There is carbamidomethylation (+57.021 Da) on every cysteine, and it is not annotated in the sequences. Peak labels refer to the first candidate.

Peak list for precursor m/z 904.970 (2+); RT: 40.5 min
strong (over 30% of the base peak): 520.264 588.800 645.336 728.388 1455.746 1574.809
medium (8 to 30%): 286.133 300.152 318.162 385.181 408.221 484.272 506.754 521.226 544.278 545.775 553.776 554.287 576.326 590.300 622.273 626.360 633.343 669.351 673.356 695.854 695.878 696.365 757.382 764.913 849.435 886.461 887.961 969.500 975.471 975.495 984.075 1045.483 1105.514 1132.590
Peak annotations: 300.152 y3-H2O; 318.162 y3; 484.272 b5; 520.264 y5; 633.343 y6; 1574.809 b16-H2O
Top candidate: TPITAFNTTTGAITTTPT - 60%

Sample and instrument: Organism(s): Caulobacter vibrioides NA1000. Sample conditions: strain: NA1000; medium: PYE. Protein digestion was performed with trypsin. Measured on timsTOF Pro.